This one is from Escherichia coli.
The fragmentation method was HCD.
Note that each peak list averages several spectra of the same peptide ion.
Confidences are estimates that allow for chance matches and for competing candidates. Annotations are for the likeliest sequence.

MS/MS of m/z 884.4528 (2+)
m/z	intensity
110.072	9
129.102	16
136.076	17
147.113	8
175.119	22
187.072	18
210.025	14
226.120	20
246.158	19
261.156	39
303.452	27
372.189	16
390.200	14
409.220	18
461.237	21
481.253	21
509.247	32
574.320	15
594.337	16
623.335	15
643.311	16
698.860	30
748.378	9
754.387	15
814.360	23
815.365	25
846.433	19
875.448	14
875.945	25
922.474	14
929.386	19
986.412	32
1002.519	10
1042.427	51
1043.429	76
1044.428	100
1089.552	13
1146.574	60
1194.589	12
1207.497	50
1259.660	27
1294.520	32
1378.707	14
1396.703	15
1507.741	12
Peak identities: [(147.11, "y1 +K"), (261.16, "y2 +N"), (390.20, "y3 +E"), (461.24, "y4 +A"), (574.32, "y5 +L"), (846.43, "y8 +SGQ"), (1002.52, "y10 +GV"), (1089.55, "y11 +S"), (1146.57, "y12 +G"), (1259.66, "y13 +L"), (1396.70, "y14 +H"), (698.86, "y14(2+)"), (372.19, "b4"), (509.25, "b5 +H"), (922.47, "b10"), (1194.59, "b13 +SGQ"), (1378.71, "b15 +LA"), (1507.74, "b16 +E"), (754.39, "b16(2+)"), (129.10, "y1-H2O"), (226.12, "b3-H2O"), (748.38, "b8-H2O"), (481.25, "a5"), (875.45, "precursor-H2O(2+)"), (875.95, "precursor-NH3(2+)"), (110.07, "imm H")]
Proposed sequence: GSVQHLGSGVSGQLAENK [0.99]
Formula: C73H122N24O27
Intensity explained: 46%
Residues whose order the peaks leave open: G1-Q4, G9-V10, S11-Q13